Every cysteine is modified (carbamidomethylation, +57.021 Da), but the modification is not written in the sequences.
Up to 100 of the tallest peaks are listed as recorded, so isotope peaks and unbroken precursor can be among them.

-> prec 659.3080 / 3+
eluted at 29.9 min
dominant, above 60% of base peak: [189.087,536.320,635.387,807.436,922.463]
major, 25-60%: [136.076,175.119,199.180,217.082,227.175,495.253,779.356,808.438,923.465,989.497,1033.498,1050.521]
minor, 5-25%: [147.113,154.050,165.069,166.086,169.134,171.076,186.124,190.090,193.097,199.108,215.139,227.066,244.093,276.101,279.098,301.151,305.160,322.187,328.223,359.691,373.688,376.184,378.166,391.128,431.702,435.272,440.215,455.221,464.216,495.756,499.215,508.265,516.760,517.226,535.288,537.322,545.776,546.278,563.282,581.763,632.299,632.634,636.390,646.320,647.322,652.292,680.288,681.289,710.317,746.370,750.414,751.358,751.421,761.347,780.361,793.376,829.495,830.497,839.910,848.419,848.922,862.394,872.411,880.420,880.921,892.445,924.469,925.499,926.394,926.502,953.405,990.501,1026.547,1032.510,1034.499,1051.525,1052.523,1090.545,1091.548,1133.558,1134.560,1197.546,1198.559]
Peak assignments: 136.076 -> immonium Y, 175.119 -> y1, 186.124 -> GK internal, 189.087 -> a2, 190.090 -> a2 M+1, 215.139 -> TL internal, 217.082 -> b2, 244.093 -> QD internal, 276.101 -> M[Oxidation]Q internal, 279.098 -> DY internal, 301.151 -> GKD internal, 305.160 -> y2-NH3, 322.187 -> y2, 378.166 -> DYV internal, 391.128 -> M[Oxidation]QD internal, 435.272 -> y3, 464.216 -> GKDY internal, 499.215 -> b5-H2O, 516.760 -> y9-H2O^2, 517.226 -> b5, 536.320 -> y4, 537.322 -> y4 M+1, 635.387 -> y5, 636.390 -> y5 M+1, 652.292 -> a6, 680.288 -> b6, 681.289 -> b6 M+1, 750.414 -> y6, 751.358 -> a7, 751.421 -> y6 M+1, 761.347 -> b7-H2O, 779.356 -> b7, 780.361 -> b7 M+1, 807.436 -> y7, 808.438 -> y7 M+1, 848.419 -> y15-CH4SO^2, 848.922 -> y15-CH4SO^2 M+1, 862.394 -> b8-CH4SO, 880.420 -> y15^2, 880.921 -> y15^2 M+1, 922.463 -> y8, 923.465 -> y8 M+1, 924.469 -> y8 M+2, 926.394 -> b8, 1032.510 -> y9-H2O, 1033.498 -> y9-NH3, 1034.499 -> y9-NH3 M+1, 1050.521 -> y9, 1051.525 -> y9 M+1, 1052.523 -> y9 M+2, 1133.558 -> y10-CH4SO, 1134.560 -> y10-CH4SO M+1, 1197.546 -> y10, 1198.559 -> y10 M+1
Possible identities:
#1 SEGKDYVM[Oxidation]QDGDVTLFR: 0.99
Modified residues: oxidation on M8 | Chemical formula: C84H130N22O31S | Error: +1.4 ppm | Share of listed intensity explained: 67% | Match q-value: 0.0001 | Neutral mass: 1974.902 Da

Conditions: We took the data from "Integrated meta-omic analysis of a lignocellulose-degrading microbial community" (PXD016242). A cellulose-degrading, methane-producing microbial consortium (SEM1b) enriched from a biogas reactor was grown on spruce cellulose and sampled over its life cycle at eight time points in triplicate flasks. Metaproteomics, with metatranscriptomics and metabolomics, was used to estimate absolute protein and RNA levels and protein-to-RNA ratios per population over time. Sample details: organism: SEM1b microbial consortium (Ruminiclostridium thermocellum, Coprothermobacter proteolyticus, Methanothermobacter thermautotrophicus and others); material: cells from culture; medium: spruce cellulose medium; time: 23 h. The protein sample was treated with trypsin for digestion. Acquired on Q Exactive with HCD.